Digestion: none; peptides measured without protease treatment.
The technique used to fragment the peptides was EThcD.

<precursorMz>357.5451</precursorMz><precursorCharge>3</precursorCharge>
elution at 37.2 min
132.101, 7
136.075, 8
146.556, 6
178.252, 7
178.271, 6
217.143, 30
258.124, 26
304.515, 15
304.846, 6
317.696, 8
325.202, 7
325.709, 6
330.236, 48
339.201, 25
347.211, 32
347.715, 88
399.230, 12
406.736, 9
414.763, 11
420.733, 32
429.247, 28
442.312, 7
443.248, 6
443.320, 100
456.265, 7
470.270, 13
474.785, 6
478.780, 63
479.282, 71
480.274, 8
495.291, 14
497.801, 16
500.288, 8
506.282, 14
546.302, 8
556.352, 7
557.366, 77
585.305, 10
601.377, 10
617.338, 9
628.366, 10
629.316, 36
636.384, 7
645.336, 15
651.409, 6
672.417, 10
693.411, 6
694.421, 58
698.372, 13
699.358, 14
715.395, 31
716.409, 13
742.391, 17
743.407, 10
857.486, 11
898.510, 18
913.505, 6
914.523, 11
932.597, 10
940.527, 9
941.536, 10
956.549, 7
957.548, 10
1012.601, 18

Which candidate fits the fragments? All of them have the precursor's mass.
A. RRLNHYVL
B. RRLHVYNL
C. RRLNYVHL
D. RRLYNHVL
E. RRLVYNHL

The answer is A, RRLNHYVL.

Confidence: 99%
Peak assignments: c3 443.32 | c5²⁺ 347.72 | c4 557.37 | c7²⁺ 13C 479.28 | c7²⁺ 478.78 | c5 694.42 | c2 330.24 | z5 629.32 | b6²⁺ 420.73 | c6²⁺ 429.25 | b5²⁺ 339.20 | z7 898.51 | y5 645.34 | b7²⁺ 470.27 | c6 857.49 | y7 914.52 | z6+H 743.41 | immonium Y 136.08 | c3-H 442.31 | c4-H 556.35 | y1 132.10 | c7 956.55 | c5-H 693.41